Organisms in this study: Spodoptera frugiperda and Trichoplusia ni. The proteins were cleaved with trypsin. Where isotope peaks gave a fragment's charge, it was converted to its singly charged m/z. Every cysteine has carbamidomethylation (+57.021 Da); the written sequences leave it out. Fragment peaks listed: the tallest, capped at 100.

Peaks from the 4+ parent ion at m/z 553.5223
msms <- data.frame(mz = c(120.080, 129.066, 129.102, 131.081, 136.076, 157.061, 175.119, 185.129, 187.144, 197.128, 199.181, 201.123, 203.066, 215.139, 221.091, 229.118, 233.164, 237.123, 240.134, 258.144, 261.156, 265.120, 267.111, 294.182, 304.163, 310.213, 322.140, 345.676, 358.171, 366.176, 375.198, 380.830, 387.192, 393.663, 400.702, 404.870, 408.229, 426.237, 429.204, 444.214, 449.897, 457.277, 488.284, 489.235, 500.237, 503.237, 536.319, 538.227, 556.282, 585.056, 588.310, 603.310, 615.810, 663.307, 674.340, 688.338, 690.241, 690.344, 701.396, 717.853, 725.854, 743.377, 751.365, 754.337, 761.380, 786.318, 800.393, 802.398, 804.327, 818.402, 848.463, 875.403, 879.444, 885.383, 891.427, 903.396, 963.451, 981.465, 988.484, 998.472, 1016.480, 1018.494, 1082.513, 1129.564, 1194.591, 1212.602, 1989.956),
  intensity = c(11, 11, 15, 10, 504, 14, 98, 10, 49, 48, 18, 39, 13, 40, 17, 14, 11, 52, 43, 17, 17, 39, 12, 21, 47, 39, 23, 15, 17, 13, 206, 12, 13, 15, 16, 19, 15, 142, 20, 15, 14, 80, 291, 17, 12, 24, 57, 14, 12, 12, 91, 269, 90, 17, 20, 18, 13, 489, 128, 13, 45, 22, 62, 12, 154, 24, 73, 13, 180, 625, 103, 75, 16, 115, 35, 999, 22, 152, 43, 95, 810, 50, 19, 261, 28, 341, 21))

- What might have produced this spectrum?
  - EHVHGDEVILTYGASDLAER, high, 99%

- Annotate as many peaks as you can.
  y1 +R 175.12
y2 +E 304.16
y3 +A 375.20
y4 +L 488.28
y5 +D 603.31
y6 +S 690.34
y6^2 345.68
y7 +A 761.38
y8 +G 818.40
y9 +Y 981.47
y10 +T 1082.51
b2 +EH 267.11
b3 +V 366.18
b4 +H 503.24
b7 +GDE 804.33
b8 +V 903.40
b9 +I 1016.48
b10 +L 1129.56
b11^2 +T 615.81
b13^2 +YG 725.85
y3-NH3 358.17
y8-H2O 800.39
y8-H2O^2 400.70
y9-H2O 963.45
b7-H2O 786.32
b7-H2O^2 393.66
b8-H2O 885.38
b9-H2O 998.47
b10-H2O^2 556.28
b11-H2O 1212.60
b12-H2O^2 688.34
a8 875.40
a9 988.48
int GA 129.07
int LA 185.13
int LT-CO 187.14
int LT-H2O 197.13
int EV-CO 201.12
int SD 203.07
int LT 215.14
int YG 221.09
int EV 229.12
int TY-CO 237.12
int TY 265.12
int TYG 322.14
imm Y 136.08

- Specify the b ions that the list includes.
  b2, b3, b4, b7, b8, b9, b10, b11 and b13.

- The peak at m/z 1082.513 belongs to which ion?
  Peak m/z 1082.513 -> y10: the last 10 residues (TYGASDLAER), charge 1+.